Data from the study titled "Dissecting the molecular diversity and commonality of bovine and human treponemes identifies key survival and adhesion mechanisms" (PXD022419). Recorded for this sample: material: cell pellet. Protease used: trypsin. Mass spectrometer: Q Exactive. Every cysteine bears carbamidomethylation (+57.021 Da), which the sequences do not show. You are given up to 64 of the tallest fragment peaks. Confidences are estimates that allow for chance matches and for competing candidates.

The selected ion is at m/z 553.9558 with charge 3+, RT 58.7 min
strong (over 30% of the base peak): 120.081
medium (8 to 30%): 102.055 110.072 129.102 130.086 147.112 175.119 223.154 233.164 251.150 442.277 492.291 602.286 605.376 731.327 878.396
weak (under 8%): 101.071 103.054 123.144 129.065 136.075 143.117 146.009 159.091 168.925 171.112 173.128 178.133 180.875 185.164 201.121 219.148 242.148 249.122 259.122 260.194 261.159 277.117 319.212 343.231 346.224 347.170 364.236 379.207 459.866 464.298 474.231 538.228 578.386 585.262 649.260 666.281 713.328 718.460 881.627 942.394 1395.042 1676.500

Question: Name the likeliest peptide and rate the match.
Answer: HILGAILFEQTM(ox)DR, 0.99

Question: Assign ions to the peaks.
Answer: Q immonium at 101.071 | E immonium at 102.055 | H immonium at 110.072 | F immonium at 120.081 | int. GA at 129.065 | int. LG-CO at 143.117 | int. LG at 171.112 | y1+ at 175.119 | a2+ at 223.154 | int. LF-CO at 233.164 | int. LGA at 242.148 | int. FE-CO at 249.122 | b2+ at 251.150 | int. LF at 261.159 | int. FE at 277.117 | b3-H2O+ at 346.224 | b3+ at 364.236 | a5+ at 464.298 | y4-CH4SO+ at 474.231 | b5+ at 492.291 | y4+ at 538.228 | y5-CH4SO+ at 602.286 | b6+ at 605.376 | y5-NH3+ at 649.260 | y5+ at 666.281 | b7+ at 718.460 | y6-CH4SO+ at 731.327 | y7-CH4SO+ at 878.396 | y7+ at 942.394

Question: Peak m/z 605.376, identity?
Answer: m/z 605.376 is assigned as b6+, that is, the first 6 residues (HILGAI), charge 1+.

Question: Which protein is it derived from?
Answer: Fructose-bisphosphate aldolase class 1 (fda, A0AA87NQC8, Treponema medium), residues 67 to 80.